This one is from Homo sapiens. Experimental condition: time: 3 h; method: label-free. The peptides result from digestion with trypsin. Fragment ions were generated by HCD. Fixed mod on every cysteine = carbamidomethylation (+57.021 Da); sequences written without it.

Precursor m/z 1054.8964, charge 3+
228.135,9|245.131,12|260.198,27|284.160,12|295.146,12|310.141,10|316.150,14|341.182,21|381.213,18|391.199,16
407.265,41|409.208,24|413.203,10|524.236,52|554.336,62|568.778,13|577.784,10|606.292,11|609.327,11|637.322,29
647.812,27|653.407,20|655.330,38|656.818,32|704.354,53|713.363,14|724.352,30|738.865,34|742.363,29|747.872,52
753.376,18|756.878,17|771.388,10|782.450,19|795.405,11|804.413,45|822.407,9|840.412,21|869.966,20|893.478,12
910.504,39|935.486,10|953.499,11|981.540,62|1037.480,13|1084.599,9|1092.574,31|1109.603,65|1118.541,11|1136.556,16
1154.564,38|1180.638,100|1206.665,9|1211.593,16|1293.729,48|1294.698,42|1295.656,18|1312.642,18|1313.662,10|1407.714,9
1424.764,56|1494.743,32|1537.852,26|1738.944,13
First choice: EPTVDISPDTVGTLSLIMLAQAQEVFFLK
Posterior probability: 0.99
Competing matches: none close
Monoisotopic mass: 3161.6570 Da
Intensity explained: 63%
Cleavages seen: 17 of 28
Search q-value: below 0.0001
Protein: Programmed cell death 6-interacting protein (PDCD6IP, Q8WUM4)
Location: 174-202
Taxon: Homo sapiens
Observed mass: 3161.667 Da
Order not shown by the fragments: E1-I6, P8-V11, L14-L16, L28-K29
Peak annotations:
228.135,9 "none"|245.131,12 "internal IM"|260.198,27 "y2"|284.160,12 "none"|295.146,12 "internal FF"|310.141,10 "b3-H2O"|316.150,14 "internal TVD"|341.182,21 "none"|381.213,18 "none"|391.199,16 "none"
407.265,41 "y3"|409.208,24 "b4-H2O"|413.203,10 "internal PTVD"|524.236,52 "b5-H2O"|554.336,62 "y4"|568.778,13 "none"|577.784,10 "none"|606.292,11 "none"|609.327,11 "none"|637.322,29 "b6-H2O"
647.812,27 "none"|653.407,20 "y5"|655.330,38 "b6"|656.818,32 "none"|704.354,53 "none"|713.363,14 "none"|724.352,30 "b7-H2O"|738.865,34 "none"|742.363,29 "b7"|747.872,52 "none"
753.376,18 "none"|756.878,17 "none"|771.388,10 "none"|782.450,19 "y6"|795.405,11 "none"|804.413,45 "none"|822.407,9 "none"|840.412,21 "none"|869.966,20 "none"|893.478,12 "y7-NH3"
910.504,39 "y7"|935.486,10 "none"|953.499,11 "none"|981.540,62 "y8"|1037.480,13 "b10-H2O"|1084.599,9 "none"|1092.574,31 "y9-NH3"|1109.603,65 "y9"|1118.541,11 "none"|1136.556,16 "b11-H2O"
1154.564,38 "b11"|1180.638,100 "y10"|1206.665,9 "none"|1211.593,16 "b12"|1293.729,48 "y11"|1294.698,42 "none"|1295.656,18 "none"|1312.642,18 "b13"|1313.662,10 "none"|1407.714,9 "b14-H2O"
1424.764,56 "y12"|1494.743,32 "b15-H2O"|1537.852,26 "y13"|1738.944,13 "b17"